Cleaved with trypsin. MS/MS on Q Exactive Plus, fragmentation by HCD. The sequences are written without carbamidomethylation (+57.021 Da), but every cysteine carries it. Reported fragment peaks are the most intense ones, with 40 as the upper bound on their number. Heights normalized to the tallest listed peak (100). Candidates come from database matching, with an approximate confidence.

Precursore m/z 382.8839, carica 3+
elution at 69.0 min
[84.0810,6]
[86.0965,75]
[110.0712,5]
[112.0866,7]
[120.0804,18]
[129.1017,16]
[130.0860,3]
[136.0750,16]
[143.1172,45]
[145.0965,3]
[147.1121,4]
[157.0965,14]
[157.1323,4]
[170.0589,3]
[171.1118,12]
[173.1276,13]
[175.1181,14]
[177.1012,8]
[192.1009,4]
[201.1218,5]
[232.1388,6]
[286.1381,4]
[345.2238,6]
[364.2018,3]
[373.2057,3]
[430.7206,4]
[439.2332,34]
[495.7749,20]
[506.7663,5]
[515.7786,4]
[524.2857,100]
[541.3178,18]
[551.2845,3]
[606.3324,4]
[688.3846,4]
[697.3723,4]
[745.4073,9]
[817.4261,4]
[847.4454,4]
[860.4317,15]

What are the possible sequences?
  VGIN[Deamidated]GFGRIGR (98%)

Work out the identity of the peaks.
175.1181	y1 +R
232.1388	y2 +G
345.2238	y3 +I
439.2332	y8++
495.7749	y9++ +I
524.2857	y10++ +G
157.0965	b2 +VG
541.3178	y5-NH3
688.3846	y6-NH3
745.4073	y7-NH3
373.2057	y7-NH3++
860.4317	y8-NH3
430.7206	y8-NH3++
129.1017	a2
143.1172	int. GI-CO
171.1118	int. GI
286.1381	int. GIN[Deamidated]
86.0965	imm. L/I
112.0866	imm. R-NH3
120.0804	imm. F

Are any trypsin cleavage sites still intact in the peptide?
1 skipped, after R8.

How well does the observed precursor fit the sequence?
Theoretical m/z 382.8841; mass error -0.6 ppm.